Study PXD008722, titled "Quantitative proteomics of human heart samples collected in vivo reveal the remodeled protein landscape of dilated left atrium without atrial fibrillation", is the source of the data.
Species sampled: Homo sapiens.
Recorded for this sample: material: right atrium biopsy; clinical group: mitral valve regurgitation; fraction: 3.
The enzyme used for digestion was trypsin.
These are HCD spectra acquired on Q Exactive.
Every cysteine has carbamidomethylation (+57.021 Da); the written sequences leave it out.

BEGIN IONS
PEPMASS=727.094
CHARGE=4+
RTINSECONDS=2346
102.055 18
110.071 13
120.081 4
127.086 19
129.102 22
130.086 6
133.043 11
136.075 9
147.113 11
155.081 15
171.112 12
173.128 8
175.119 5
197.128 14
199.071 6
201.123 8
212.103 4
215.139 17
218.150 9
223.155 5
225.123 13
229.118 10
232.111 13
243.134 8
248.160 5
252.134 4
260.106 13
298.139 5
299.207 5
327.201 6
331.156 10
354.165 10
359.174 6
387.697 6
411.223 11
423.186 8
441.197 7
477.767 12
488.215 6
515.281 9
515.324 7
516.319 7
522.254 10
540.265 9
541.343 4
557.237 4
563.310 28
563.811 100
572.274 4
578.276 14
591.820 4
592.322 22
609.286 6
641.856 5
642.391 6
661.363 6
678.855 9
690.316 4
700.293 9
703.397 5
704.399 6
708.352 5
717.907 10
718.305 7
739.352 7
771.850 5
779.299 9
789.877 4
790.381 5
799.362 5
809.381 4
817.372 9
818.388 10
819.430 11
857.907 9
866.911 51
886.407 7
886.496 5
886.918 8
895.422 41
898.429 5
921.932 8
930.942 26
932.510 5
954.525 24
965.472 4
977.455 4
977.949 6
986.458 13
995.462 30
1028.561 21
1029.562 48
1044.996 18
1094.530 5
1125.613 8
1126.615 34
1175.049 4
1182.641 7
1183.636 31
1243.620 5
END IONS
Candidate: ELESVCVVEAGPGTCTFDHRHLYTK
Reliability: 0.99
Runners-up: none
Monoisotopic mass: 2904.3535 Da; Intensity explained: 51%; Cleavages seen: 15 of 24; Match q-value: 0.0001; Protein's organism: Homo sapiens
Peak labels:
147.113,y1
248.160,y2
411.223,y3
661.363,y5
954.525,y7
477.767,y7++
739.352,y11++
789.877,y12++
818.388,y13++
866.911,y14++
578.276,y14+++
895.422,y15++
930.942,y16++
995.462,y17++
1044.996,y18++
1094.530,y19++
243.134,b2
718.305,b6
817.372,b7
129.102,y1-H2O
130.086,y1-NH3
809.381,y13-H2O++
857.907,y14-H2O++
886.918,y15-NH3++
921.932,y16-H2O++
986.458,y17-H2O++
225.123,b2-H2O
354.165,b3-H2O
441.197,b4-H2O
540.265,b5-H2O
700.293,b6-H2O
799.362,b7-H2O
898.429,b8-H2O
102.055,a1
215.139,a2
127.086,int. GP-CO
155.081,int. GP
201.123,int. VE-CO
212.103,int. GPG
229.118,int. VE
232.111,int. VC-CO
260.106,int. VC
359.174,int. VCV
488.215,int. CVVE
110.071,immonium H
120.081,immonium F
133.043,immonium C(cam)
136.075,immonium Y
790.381,y12++ isotope
Likely interfering peptide: IGVGPPLDSTPTVAK (2+), giving b2 171.112, y2 218.150, b4 327.201, y7 703.397, y10 1028.561, y11 1125.613